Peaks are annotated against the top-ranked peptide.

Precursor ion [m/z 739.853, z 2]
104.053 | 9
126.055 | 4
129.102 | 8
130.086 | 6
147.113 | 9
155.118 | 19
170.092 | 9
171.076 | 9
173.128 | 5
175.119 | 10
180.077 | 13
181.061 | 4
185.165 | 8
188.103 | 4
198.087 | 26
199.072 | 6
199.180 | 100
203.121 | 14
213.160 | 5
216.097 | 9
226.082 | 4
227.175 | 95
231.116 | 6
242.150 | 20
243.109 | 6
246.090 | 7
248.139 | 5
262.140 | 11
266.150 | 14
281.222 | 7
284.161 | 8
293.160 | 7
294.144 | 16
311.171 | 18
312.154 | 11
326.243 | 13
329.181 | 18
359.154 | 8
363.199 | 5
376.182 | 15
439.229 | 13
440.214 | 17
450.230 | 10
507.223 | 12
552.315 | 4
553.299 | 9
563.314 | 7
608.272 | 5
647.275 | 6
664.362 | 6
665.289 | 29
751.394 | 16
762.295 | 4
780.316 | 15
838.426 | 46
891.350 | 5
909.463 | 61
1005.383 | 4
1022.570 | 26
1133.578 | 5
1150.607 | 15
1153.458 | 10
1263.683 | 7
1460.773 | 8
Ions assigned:
immonium M 104.05
y1-H2O 129.10
y1-NH3 130.09
y1 147.11
a2 199.18
b2 227.18
y2 262.14
b3 326.24
y3-NH3 359.15
y3 376.18
y4 507.22
y5 608.27
y6-H2O 647.28
y6 665.29
y7 780.32
y8-NH3 891.35
y10 1153.46
Sequences that fit: {"ILVMNQDGTMNDK": "99%"}
Modified residues: none; Chemical formula: C60H103N17O22S2; Share of listed intensity explained: 39%; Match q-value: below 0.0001; Source protein: Valine--tRNA ligase (valS, A0A0B6APW8)
Further peaks fit a co-eluting peptide: QSIQLASSTLSSTR/2 at m/z 739.89, with y1 175.12, b2 216.10, b3 329.18, y3 363.20, y4 450.23, y5 563.31, y6 664.36, y7 751.39, y8 838.43, y9 909.46, y11 1150.61, y12 1263.68

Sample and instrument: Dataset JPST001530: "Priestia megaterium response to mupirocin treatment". Sample from Priestia megaterium NBRC 15308 = ATCC 14581. Conditions of this sample: strain: NBRC 15308 (ATCC 14581). Digest: trypsin. Spectrometer: Q Exactive.